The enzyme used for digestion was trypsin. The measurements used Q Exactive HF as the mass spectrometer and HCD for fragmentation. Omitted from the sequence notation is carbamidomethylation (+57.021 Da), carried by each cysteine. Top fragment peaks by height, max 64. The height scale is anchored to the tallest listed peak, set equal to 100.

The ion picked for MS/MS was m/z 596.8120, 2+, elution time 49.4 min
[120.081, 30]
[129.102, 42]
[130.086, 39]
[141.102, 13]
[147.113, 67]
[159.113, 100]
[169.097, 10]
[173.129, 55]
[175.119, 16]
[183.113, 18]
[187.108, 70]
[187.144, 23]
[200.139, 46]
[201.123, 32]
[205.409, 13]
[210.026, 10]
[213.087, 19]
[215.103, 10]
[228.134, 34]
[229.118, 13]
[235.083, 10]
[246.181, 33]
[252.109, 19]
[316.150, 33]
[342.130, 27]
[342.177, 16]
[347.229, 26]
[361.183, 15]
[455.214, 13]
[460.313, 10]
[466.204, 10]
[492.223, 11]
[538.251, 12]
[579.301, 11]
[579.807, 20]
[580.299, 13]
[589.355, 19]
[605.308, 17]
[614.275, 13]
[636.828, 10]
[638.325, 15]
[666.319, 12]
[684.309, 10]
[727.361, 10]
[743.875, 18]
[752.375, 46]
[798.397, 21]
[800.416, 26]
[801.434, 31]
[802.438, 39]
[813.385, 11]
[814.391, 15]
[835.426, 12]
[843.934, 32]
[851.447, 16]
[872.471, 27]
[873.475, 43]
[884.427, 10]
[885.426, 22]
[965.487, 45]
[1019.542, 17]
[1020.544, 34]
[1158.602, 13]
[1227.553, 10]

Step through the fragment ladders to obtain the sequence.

Precursor record: m/z 596.8120 | charge 2+ | neutral mass 1191.609 Da.

Stepping through the y ions from the C-terminus, beginning from water plus a proton (19.018):
y1 175.119: +156.101 = R
y ion 361.183: +186.064 = a gap that may be W, or A + D, or E + G (this step gives no order)
y ion 492.223: +131.040 = M
y ion 605.308: +113.085 = L/I
y ion 752.375: +147.067 = F
y ion 851.447: +99.072 = V
y ion 965.487: +114.040 = N
Remainder from the last y ion to MH+: 227.13 = a gap that may be A + R, or L/I + N, or Q + V (this step gives no order)

We read the b series from the N-terminus, starting from a proton (1.007):
b2 228.134: +227.127 = a gap that may be A + R, or L/I + N, or Q + V (this step gives no order)
b3 342.177: +114.043 = N

Putting the steps together: (227.127 Da)NVFLM(186.064 Da)R. This is not a full sequence. I and L are not distinguished.

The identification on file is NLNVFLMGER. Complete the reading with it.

NL accounts for the 227.127 gap (calc. 227.127).
GE accounts for the 186.064 gap (calc. 186.064).
Peptide mass: 1191.607 Da (calculated).

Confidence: secure, 99%
Peak assignments:
- y1, 175.12
- y3, 361.18
- y4, 492.22
- y5, 605.31
- y6, 752.38
- y7, 851.45
- y8, 965.49
- b2, 228.13
- b3, 342.18
- a2, 200.14
- imm F, 120.08